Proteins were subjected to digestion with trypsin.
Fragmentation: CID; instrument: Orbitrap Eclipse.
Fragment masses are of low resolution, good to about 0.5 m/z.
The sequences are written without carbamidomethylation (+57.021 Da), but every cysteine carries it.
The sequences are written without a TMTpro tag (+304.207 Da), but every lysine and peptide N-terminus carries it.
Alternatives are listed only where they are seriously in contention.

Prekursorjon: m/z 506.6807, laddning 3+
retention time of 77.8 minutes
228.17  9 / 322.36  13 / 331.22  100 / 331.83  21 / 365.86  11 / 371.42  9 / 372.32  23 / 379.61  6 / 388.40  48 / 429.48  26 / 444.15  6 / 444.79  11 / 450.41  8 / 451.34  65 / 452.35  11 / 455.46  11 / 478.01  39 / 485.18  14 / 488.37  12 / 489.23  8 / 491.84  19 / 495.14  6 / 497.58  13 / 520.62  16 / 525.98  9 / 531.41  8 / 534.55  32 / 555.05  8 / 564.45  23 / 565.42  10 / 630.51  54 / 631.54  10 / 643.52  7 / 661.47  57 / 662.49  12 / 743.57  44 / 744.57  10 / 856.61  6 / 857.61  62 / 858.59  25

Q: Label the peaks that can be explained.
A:
451.34,y1 +K
564.45,y2 +I
661.47,y3 +P
331.22,y3^2
388.40,y4^2 +N
444.79,y5^2 +L
531.41,b2 +LL
630.51,b3 +V
743.57,b4 +L
372.32,b4^2
857.61,b5 +N
429.48,b5^2
478.01,b6^2 +P
534.55,b7^2 +I
643.52,y3-H2O
452.35,y1 13C
565.42,y2 13C
631.54,b3 13C
662.49,y3 13C
744.57,b4 13C
858.59,b5 13C

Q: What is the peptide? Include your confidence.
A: LLVLNPIK 0.99

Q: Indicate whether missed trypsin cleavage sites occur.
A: No.

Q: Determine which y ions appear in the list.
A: y1, y2, y3, y4 and y5.

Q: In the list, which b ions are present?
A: b2, b3, b4, b5, b6 and b7.